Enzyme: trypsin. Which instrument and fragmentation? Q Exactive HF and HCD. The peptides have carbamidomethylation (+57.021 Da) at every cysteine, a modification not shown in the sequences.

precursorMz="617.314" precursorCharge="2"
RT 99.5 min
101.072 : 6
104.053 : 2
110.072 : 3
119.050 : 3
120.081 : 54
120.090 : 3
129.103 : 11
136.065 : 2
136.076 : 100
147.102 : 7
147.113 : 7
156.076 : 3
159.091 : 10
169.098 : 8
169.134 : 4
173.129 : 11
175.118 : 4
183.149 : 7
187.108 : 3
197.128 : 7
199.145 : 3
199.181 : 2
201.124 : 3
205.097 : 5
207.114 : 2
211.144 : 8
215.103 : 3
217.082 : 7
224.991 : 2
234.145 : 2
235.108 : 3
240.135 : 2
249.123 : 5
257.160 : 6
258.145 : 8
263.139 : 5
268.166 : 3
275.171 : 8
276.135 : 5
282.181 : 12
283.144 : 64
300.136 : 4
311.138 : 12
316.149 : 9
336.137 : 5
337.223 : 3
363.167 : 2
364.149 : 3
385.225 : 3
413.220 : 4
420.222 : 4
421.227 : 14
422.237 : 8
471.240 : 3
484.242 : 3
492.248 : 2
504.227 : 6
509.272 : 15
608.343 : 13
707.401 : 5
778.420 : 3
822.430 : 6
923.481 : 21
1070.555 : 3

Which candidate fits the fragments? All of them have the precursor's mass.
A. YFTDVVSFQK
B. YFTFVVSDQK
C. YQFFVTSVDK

A, namely YFTDVVSFQK. The b and y ions that match come to 10 for A, 6 for B and 2 for C.

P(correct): 99%
Ions assigned: 147.113: y1+, 275.171: y2+, 422.237: y3+, 509.272: y4+, 608.343: y5+, 707.401: y6+, 822.430: y7+, 923.481: y8+, 1070.555: y9+, 311.138: b2+, 129.103: y1-H2O+, 257.160: y2-H2O+, 258.145: y2-NH3+, 492.248: y4-NH3+, 283.144: a2+, 169.098: internal VS-H2O, 187.108: internal VS, 199.145: internal VV, 207.114: internal SF-CO, 215.103: internal DV, 217.082: internal TD, 235.108: internal SF, 249.123: internal FT, 276.135: internal FQ, 316.149: internal TDV, 363.167: internal SFQ, 364.149: internal FTD, 101.072: imm(Q), 120.081: imm(F), 136.076: imm(Y)